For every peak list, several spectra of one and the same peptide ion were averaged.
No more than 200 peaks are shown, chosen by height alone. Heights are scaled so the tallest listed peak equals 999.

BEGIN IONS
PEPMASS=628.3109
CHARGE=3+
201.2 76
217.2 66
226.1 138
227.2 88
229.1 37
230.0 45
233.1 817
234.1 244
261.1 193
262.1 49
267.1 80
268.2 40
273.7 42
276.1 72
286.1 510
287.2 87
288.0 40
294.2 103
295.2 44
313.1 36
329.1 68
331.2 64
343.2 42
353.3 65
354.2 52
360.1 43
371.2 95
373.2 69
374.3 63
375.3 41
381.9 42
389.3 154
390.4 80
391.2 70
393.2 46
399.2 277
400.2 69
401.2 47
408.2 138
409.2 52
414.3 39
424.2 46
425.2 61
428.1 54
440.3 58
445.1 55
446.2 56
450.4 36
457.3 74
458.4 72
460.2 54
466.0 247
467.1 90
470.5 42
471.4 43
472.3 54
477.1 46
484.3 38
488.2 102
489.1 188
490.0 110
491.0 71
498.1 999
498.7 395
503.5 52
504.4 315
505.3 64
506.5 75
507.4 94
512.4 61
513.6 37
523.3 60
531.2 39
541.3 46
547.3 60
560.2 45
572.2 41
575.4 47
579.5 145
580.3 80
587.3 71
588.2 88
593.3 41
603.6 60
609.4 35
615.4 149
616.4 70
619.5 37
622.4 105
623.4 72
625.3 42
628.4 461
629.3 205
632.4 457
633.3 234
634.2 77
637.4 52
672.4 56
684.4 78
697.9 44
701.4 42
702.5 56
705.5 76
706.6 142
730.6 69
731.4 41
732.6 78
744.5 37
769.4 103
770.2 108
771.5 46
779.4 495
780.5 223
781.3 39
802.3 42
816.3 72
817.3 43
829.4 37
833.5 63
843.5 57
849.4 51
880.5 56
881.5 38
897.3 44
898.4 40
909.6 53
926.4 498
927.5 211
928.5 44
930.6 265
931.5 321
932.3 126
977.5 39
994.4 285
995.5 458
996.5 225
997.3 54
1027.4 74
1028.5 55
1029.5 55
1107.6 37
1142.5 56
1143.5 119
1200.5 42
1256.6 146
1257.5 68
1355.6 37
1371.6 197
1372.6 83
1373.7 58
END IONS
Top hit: GDIIIDGGN[Deamidated]TFFQDTIR
Probability: 0.99
Competing matches: none in contention
Modified residues: deamidation on N9
Elemental formula: C83H127N21O29
Backbone bonds with an ion: 11 of 16
Protein match: 6-phosphogluconate dehydrogenase, decarboxylating (gnd, P00350)
Protein positions: 94-110
Taxon: Escherichia coli
Order taken from the database: G1-I3, N9-T10, T15-R17
Ion assignments:
286.1  b(3)
389.3  y(3)
399.2  b(4)
400.2  b(4) isotope
504.4  y(4)
505.3  y(4) isotope
615.4  y(5)-NH3
616.4  y(5)-NH3 isotope
622.4  parent-H2O^3+
632.4  y(5)
633.3  y(5) isotope
684.4  b(7)
779.4  y(6)
780.5  y(6) isotope
926.4  y(7)
927.5  y(7) isotope
1142.5  y(9)
1256.6  y(11)
1257.5  y(11) isotope
1371.6  y(12)
1372.6  y(12) isotope

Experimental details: Sample: Escherichia coli. Ion dissociation was performed by HCD. Low-resolution MS/MS; allow 0.5 m/z on fragment masses.